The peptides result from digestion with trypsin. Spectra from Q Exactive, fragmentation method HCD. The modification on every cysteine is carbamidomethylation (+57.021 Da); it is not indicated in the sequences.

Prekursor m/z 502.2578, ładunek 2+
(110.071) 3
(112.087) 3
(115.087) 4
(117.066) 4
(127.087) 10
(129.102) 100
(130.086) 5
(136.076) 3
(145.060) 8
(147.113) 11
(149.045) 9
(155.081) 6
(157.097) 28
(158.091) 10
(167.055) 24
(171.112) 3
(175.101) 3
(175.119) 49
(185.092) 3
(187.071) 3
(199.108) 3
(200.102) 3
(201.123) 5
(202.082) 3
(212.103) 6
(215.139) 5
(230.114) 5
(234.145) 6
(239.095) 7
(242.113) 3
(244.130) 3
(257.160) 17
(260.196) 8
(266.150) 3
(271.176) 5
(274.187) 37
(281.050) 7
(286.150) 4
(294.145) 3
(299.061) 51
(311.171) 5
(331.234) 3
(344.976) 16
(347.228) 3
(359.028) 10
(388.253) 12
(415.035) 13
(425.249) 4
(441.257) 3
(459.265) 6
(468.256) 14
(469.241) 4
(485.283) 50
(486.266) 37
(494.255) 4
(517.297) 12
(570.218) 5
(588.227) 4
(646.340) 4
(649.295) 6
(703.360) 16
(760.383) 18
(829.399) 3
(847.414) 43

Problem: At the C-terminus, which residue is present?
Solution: Lysine, written K.

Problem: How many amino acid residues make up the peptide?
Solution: Number of residues: 11.

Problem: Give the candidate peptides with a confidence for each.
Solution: GVSGGEEGALK 99%

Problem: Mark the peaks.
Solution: 129.102: a2 | 847.414: y9 | 157.097: b2 | 760.383: y8 | 703.360: y7 | 388.253: y4 | 517.297: y5 | 147.113: y1 | 260.196: y2 | 130.086: y1-NH3 | 646.340: y6 | 331.234: y3 | 829.399: y9-H2O | 202.082: int. SGG | 244.130: b3

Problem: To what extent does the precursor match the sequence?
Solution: Calculated m/z 502.2564 implies an error of +2.8 ppm.

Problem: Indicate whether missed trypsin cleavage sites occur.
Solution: No missed cleavages.

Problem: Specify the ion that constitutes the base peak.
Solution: You are looking at a2 at m/z 129.102, which corresponds to the first 2 residues (GV), charge 1+, minus CO.